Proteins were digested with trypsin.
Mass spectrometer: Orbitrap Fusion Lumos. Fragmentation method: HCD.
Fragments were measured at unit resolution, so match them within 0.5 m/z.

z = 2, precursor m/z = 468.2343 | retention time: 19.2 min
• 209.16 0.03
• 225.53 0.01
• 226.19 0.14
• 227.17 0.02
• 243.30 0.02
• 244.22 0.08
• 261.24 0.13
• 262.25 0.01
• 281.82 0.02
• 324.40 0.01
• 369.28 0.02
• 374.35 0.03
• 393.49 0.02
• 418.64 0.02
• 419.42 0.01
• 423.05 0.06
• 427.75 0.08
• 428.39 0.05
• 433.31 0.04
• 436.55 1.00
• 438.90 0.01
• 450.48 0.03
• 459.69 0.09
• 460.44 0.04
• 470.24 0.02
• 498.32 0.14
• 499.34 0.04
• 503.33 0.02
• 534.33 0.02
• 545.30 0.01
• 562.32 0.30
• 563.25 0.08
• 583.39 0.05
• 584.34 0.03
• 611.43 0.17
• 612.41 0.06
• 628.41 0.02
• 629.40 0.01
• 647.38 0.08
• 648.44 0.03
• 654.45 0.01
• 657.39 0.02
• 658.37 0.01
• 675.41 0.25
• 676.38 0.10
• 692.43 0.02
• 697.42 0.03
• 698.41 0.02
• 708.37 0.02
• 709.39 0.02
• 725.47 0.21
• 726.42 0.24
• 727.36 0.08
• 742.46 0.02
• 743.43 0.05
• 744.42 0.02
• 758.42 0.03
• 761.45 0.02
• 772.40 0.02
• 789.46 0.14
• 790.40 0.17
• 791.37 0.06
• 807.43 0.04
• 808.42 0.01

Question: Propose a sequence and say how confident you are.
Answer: RM[Oxidation]EEINK, probability 95%

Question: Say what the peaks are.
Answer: b4+ (562.32), b5+ (675.41), b6+ (789.46), y2+ (261.24), b5+ 13C (676.38), b4+ 13C (563.25), a5+ (647.38), y2-NH3+ (244.22), b3+ (433.31), y3+ (374.35)

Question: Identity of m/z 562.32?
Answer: m/z 562.32 represents b4+, namely the first 4 residues (RMEE), charge 1+.

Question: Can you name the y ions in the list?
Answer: y2 and y3.

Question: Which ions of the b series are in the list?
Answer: b3, b4, b5 and b6.